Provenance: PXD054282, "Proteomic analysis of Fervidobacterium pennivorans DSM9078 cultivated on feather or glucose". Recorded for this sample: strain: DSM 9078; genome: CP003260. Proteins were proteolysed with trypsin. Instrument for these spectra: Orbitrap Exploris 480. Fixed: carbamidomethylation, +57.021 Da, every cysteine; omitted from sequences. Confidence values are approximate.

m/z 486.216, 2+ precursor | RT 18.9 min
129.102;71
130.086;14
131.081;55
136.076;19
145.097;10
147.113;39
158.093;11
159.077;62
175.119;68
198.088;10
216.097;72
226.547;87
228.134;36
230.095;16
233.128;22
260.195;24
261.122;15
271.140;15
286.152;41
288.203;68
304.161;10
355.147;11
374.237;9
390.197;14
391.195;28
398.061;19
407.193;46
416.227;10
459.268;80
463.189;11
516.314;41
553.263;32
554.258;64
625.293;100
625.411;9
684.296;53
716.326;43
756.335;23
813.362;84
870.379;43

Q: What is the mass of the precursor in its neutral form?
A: That works out to 970.417 Da: (m/z − 1.00728) × 2.

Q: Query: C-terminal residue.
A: R, that is, arginine.

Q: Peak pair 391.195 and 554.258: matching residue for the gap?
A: That is a gap of 163.063, so it matches tyrosine (Y) (residue mass 163.063).

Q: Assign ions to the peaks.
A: 175.119 -> y1 +R, 304.161 -> y2 +E, 391.195 -> y3 +S, 554.258 -> y4 +Y, 625.293 -> y5 +A, 756.335 -> y6 +M, 813.362 -> y7 +G, 870.379 -> y8 +G, 159.077 -> b2 +TG, 216.097 -> b3 +G, 158.093 -> y1-NH3, 286.152 -> y2-H2O, 198.088 -> b3-H2O, 131.081 -> a2, 136.076 -> Imm-Y

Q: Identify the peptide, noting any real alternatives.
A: TGGMAYSER
Probability correct: 99%

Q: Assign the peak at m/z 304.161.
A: The peak at m/z 304.161 belongs to y2, i.e. the last 2 residues (ER), charge 1+.

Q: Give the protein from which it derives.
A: Probable butyrate kinase (buk, H9UAE2), residues 301 to 309.

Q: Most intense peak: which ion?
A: m/z 625.293 is due to y5, that is, the last 5 residues (AYSER), charge 1+.

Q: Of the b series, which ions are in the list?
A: b2 and b3.